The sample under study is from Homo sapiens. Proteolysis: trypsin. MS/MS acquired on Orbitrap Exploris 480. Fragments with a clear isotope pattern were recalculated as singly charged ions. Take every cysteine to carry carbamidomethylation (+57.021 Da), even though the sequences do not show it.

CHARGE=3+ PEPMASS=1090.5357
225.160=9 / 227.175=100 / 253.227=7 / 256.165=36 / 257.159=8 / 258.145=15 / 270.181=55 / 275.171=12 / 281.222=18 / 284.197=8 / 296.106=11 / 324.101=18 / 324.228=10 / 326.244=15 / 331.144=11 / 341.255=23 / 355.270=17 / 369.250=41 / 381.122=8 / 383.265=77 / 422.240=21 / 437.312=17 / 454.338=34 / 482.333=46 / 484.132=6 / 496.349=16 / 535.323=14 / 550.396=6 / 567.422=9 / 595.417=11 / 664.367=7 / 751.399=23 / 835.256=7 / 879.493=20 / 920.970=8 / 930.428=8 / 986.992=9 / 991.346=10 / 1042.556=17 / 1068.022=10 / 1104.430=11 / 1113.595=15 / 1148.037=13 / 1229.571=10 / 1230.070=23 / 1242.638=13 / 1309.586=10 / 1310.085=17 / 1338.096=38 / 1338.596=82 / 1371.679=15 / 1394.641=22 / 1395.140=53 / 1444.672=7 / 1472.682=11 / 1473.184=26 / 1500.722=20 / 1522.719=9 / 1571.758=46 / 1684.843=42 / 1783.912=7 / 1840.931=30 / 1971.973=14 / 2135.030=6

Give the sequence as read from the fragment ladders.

The neutral mass is 3268.585 Da for the 3+ precursor at m/z 1090.5357.

y series, C-terminal residue first, counted from water plus a proton (19.018):
y2 275.171: +256.153 = a gap, perhaps K + Q
y3 422.240: +147.069 = F
y4 535.323: +113.083 = L/I
y5 664.367: +129.044 = E
y6 751.399: +87.032 = S
y7 879.493: +128.094 = K
y8 1042.556: +163.063 = Y
y9 1113.595: +71.039 = A
y10 1242.638: +129.043 = E
y11 1371.679: +129.041 = E
y12 1500.722: +129.043 = E
y13 1571.758: +71.036 = A
y14 1684.843: +113.085 = L/I
y15 1783.912: +99.069 = V
y16 1840.931: +57.019 = G
y17 1971.973: +131.042 = M
y18 2135.030: +163.057 = Y
Step from the final y ion to the whole peptide (MH+): 1134.56 = a stretch that the mass alone does not identify

From the N-terminus, the b series, with one proton (1.007) as its origin:
b2 227.175: +226.168 = maybe L/I + L/I
b3 326.244: +99.069 = V
b4 383.265: +57.021 = G
b5 482.333: +99.068 = V
b6 595.417: +113.084 = L/I

Given the precursor mass, the b ion at 595.417 and the y ion at 2135.030 break bonds that are 540.15 apart: a stretch that the mass alone does not identify

Combined: {226.168}VGVL{540.15}YMGVLAEEEAYKSELF{256.153}. These steps give only the mass of each gap. I and L are not distinguished.

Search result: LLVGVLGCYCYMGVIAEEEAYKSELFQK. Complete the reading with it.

226.168 Da is LL, whose residues add up to 226.168.
540.15 Da is GC[+57.0215]YC[+57.0215], whose residues add up to 540.146.
256.153 Da is QK, whose residues add up to 256.154.
Calculated mass 3268.586 Da; observed 3268.585 Da.

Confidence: 99%
What each peak is:
275.171: y2
422.240: y3
535.323: y4
664.367: y5
751.399: y6
879.493: y7
1042.556: y8
1113.595: y9
1242.638: y10
1371.679: y11
1500.722: y12
1571.758: y13
1684.843: y14
1783.912: y15
1840.931: y16
920.970: y16²⁺
1971.973: y17
2135.030: y18
1068.022: y18²⁺
1148.037: y19²⁺
1229.571: y20²⁺
1309.586: y21²⁺
1338.096: y22²⁺
1394.641: y23²⁺
1472.682: y25²⁺
227.175: b2
326.244: b3
383.265: b4
482.333: b5
595.417: b6
257.159: y2-H2O
258.145: y2-NH3
355.270: a4
454.338: a5
567.422: a6
256.165: int. VGV
270.181: int. LVG
284.197: int. VIA
296.106: int. CY-CO
324.101: int. CY
331.144: int. LGC
369.250: int. LVGV
381.122: int. GCY
484.132: int. CYC
1230.070: y20²⁺ isotope
1310.085: y21²⁺ isotope
1338.596: y22²⁺ isotope
1395.140: y23²⁺ isotope
1473.184: y25²⁺ isotope